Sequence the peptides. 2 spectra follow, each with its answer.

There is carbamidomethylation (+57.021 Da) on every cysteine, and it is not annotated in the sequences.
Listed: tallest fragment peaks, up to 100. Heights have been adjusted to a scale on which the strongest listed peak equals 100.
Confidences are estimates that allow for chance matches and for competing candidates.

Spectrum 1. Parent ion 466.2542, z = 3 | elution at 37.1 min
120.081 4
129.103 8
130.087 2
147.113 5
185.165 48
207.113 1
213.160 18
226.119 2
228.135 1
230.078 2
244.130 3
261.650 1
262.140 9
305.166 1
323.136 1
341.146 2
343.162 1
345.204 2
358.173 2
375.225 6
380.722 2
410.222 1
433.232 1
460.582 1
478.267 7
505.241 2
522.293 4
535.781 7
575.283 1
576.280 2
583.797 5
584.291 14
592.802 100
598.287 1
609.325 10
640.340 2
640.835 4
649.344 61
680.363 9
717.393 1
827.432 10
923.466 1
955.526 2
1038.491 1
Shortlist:
#1 VLNDKFASFIDK | almost certain, 99%
Modified residues: none | Monoisotopic mass: 1395.7398 Da | Intensity explained: 95% | Cleavages seen: 11 of 11
Identified fragments: immonium F 120.08; y1-H2O 129.10; y1-NH3 130.09; y1 147.11; a2 185.17; b2 213.16; LN internal 228.14; ND internal 230.08; y2-H2O 244.13; y4++ 261.65; y2 262.14; y5++ 305.17; LND internal 343.16; NDK internal 358.17; y3 375.23; y11+++ 433.23; p-NH3+++ 460.58; y8++ 478.27; NDKF internal 505.24; y4 522.29; y9++ 535.78; y10-H2O++ 583.80; y10-NH3++ 584.29; y10++ 592.80; y5 609.33; y11-H2O++ 640.34; y11-NH3++ 640.84; y11++ 649.34; y6 680.36; b6 717.39; y7 827.43; y8 955.53

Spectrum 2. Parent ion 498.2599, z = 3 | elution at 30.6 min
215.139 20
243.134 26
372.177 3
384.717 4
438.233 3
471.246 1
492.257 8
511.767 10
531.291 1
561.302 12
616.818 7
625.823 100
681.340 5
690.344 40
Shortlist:
#1 LEEVFSEKELNR | almost certain, 99%
Modified residues: none | Monoisotopic mass: 1491.7569 Da | Intensity explained: 98% | Cleavages seen: 6 of 11
Identified fragments: a2 215.14; b2 243.13; b3 372.18; y7++ 438.23; b4 471.25; p-H2O+++ 492.26; y8++ 511.77; y4 531.29; y9++ 561.30; y10-H2O++ 616.82; y10++ 625.82; y11-H2O++ 681.34; y11++ 690.34

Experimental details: Recorded for this sample: run type: standard. Ion dissociation was performed by HCD. No biological sample was used; the peptides were synthesised.